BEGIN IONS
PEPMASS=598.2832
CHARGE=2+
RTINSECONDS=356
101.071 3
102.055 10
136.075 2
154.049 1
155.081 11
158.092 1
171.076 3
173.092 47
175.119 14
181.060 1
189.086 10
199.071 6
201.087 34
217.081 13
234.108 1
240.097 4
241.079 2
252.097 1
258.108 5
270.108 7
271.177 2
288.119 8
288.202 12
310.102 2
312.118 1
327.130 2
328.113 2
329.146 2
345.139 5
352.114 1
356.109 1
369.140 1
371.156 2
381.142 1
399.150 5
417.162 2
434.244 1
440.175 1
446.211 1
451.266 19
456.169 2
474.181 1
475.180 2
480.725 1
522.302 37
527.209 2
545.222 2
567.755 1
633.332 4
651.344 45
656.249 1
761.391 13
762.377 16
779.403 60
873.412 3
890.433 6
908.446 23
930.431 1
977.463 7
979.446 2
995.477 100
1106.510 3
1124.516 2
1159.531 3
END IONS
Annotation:
y1 +R	175.119
y2 +L	288.202
y3 +Y	451.266
y4 +A	522.302
y5 +E	651.344
y6 +Q	779.403
y7 +E	908.446
y8 +S	995.477
y9 +E	1124.516
b2 +AE	201.087
b3 +S	288.119
b4 +E	417.162
b5 +Q	545.222
y1-17	158.092
y2-17	271.177
y5-18	633.332
y6-18	761.391
y6-17	762.377
y7-18	890.433
y7-17^2	446.211
y8-18	977.463
y9-18	1106.510
b3-18	270.108
b4-18	399.150
b5-18	527.209
b6-18	656.249
a2	173.092
internal-ES-28	189.086
internal-ES-18	199.071
internal-ES	217.081
internal-EQ-18	240.097
internal-EQ	258.108
internal-SEQ-18	327.130
internal-QEA	329.146
internal-SEQ	345.139
internal-ESEQ	474.181
Imm-Q	101.071
Imm-E	102.055
Imm-Y	136.075
Possible sequences:
* AESEQEAYLR, confident, 99%
Theoretical neutral mass: 1194.5517 Da | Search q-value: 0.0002

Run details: Protease used: trypsin. Source instrument: Orbitrap Fusion Lumos.